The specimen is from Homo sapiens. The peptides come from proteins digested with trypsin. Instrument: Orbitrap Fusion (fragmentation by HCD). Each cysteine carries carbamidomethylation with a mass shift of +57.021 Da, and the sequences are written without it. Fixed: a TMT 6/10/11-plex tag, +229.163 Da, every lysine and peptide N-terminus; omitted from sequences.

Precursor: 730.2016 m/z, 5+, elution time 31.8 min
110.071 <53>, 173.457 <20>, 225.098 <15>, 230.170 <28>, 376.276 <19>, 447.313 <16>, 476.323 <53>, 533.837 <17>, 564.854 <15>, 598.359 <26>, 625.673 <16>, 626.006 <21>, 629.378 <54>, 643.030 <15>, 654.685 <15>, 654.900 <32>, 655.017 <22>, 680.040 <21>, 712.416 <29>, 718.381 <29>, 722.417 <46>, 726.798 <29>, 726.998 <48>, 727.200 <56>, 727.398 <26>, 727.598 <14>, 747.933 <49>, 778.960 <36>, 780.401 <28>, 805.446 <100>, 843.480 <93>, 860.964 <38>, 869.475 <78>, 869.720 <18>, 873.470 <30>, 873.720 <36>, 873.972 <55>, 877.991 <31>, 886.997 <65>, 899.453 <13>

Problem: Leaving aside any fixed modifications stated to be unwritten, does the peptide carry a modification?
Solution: Negative.

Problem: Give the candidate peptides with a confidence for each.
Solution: AVEEKIEWLESHQDADIEDFKAK (confident)

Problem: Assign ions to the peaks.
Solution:
| m/z | ion |
|---|---|
| 110.071 | immonium H |
| 225.098 | int SH |
| 230.170 | cleaved tag |
| 376.276 | y1 |
| 447.313 | y2 |
| 476.323 | y4++ |
| 533.837 | y5++ |
| 564.854 | b6++ |
| 598.359 | y6++ |
| 625.673 | y12+++ |
| 626.006 | y12+++ isotope |
| 629.378 | b7++ |
| 654.685 | y13+++ |
| 654.900 | y7++ |
| 655.017 | y13+++ isotope |
| 680.040 | b13+++ |
| 712.416 | y8++ |
| 718.381 | b14+++ |
| 722.417 | b8++ |
| 726.798 | prec-NH3^5 |
| 726.998 | prec-NH3^5 isotope |
| 727.200 | prec-NH3^5 2nd isotope |
| 727.398 | prec-NH3^5 3rd isotope |
| 747.933 | y9++ |
| 778.960 | b9++ |
| 780.401 | b16+++ |
| 805.446 | y10++ |
| 843.480 | b10++ |
| 860.964 | y11-NH3++ |
| 869.475 | y11++ |
| 877.991 | b11-H2O++ |
| 886.997 | b11++ |
| 899.453 | b19+++ |

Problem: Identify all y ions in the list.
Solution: y1, y2, y4, y5, y6, y7, y8, y9, y10, y11, y12 and y13.

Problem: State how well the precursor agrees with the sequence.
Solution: The calculated m/z equals 730.2013; accordingly, the error equals +0.4 ppm.

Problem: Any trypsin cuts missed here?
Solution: After K5 and K21; 2 in total.